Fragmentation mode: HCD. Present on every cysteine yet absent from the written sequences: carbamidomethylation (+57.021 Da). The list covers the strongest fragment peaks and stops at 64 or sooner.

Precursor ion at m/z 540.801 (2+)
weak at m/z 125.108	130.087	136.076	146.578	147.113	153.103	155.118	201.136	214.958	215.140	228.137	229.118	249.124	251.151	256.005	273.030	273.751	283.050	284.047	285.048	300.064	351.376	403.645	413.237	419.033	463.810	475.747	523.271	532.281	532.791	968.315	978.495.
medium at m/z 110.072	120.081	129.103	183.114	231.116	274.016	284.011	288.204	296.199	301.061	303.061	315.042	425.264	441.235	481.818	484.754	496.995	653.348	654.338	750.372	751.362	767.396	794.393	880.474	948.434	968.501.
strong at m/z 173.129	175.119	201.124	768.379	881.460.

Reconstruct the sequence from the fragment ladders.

The 2+ precursor ion, m/z 540.801, has neutral mass 1079.587 Da.

y series (read from the C-terminus; start 19.018, water plus a proton):
y1 175.119: +156.101 = R
y2 288.204: +113.085 = L/I
y3 425.264: +137.060 = H
y5 653.348: +228.084 = a mass that would fit M + P, or N + N
y6 767.396: +114.048 = N
y7 880.474: +113.078 = L/I
Mass difference, last y ion to MH+: 200.12 = a mass that would fit L/I + S, or T + V

What the steps support is [gap 200.12]LN[gap 228.084]HLR; they leave the rest open. L = Leu or Ile.

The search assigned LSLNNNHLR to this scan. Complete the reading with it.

The gap of 200.12 is LS, calculated 200.116.
The gap of 228.084 is NN, calculated 228.086.
The peptide's calculated mass is 1079.584 Da.

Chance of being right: 0.99
Ions assigned: 201.12 [b2]; 173.13 [a2]; 175.12 [y1]; 425.26 [y3]; 653.35 [y5]; 288.20 [y2]; 767.40 [y6]; 880.47 [y7]; 110.07 [H immonium]; 296.20 [b3-H2O]; 183.11 [b2-H2O]; 750.37 [y6-NH3]; 475.75 [y8-NH3^2]; 532.28 [p-NH3^2]